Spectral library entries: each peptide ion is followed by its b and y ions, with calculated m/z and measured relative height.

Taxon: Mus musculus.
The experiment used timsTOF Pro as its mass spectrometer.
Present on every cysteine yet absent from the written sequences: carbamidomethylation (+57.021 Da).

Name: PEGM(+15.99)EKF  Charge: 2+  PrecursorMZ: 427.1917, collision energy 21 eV
423.224 54 y3
431.159 38 b4
560.202 64 b5
570.259 35 y4
627.281 92 y5
688.297 48 b6
756.323 100 y6

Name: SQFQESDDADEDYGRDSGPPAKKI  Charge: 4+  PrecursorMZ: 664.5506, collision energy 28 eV
363.166 68 b3
399.248 35 y8(2+)
459.329 45 y4
491.225 100 b4
556.382 50 y5
563.322 46 y11(2+)
620.267 91 b5
644.854 51 y12(2+)
653.434 37 y6
702.367 72 y13(2+)
707.299 22 b6
766.889 46 y14(2+)
822.326 39 b7
824.402 33 y15(2+)
859.921 87 y16(2+)
872.340 48 b15(2+)
917.434 71 y17(2+)
929.854 93 b16(2+)
937.353 18 b8
974.948 53 y18(2+)
1001.880 65 b18(2+)
1008.391 57 b9
1018.464 70 y19(2+)
1082.985 32 y20(2+)

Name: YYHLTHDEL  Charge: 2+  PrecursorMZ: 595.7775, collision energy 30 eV
464.193 53 b3
513.230 38 y4
577.277 33 b4
614.278 41 y5
678.325 24 b5
727.362 100 y6
815.383 14 b6
864.421 50 y7
930.410 14 b7
1027.484 39 y8